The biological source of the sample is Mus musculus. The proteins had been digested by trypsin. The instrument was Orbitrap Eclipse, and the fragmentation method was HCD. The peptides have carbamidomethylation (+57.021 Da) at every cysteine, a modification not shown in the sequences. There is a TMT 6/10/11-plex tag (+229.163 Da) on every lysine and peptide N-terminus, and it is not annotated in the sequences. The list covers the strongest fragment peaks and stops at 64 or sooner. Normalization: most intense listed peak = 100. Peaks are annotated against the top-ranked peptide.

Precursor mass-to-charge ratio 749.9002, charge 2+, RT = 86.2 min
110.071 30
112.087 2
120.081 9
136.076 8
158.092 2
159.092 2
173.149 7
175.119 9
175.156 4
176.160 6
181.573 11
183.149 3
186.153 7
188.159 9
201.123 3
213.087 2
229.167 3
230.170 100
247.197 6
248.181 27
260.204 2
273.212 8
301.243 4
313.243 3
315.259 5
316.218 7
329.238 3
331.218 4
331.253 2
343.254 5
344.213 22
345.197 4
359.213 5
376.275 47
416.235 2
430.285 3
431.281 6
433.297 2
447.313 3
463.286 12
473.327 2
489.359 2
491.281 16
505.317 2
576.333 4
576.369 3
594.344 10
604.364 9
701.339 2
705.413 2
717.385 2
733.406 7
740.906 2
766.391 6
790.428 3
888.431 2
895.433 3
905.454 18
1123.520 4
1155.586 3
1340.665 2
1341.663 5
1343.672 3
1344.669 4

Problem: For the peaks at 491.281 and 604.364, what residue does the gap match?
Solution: gap=113.083; residue=leucine or isoleucine (L/I); residue mass=113.084

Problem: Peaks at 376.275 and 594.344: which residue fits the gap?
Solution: The two peaks differ by 218.069; this matches tryptophan (W) with dioxidation, residue mass 218.069.

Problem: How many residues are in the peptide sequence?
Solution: 8 amino acid residues.

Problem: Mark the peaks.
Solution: 230.17: whole tag; 376.28: y1; 344.21: b1; 905.45: b6; 491.28: b2; 463.29: a2; 594.34: y2; 120.08: F immonium; 604.36: b3; 733.41: b4; 316.22: a1; 766.39: y4; 576.33: y2-H2O; 1123.52: b7; 895.43: y5; 576.37: a3; 790.43: b5; 1155.59: y7; 159.09: W immonium; 705.41: a4; 888.43: b6-NH3

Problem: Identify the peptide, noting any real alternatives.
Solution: NFLEGDW[+31.9898]K - 90%

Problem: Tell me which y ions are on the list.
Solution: y1, y2, y4, y5 and y7.

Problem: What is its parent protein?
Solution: Endophilin-B2 (Sh3glb2, Q8R3V5), residues 146 to 153.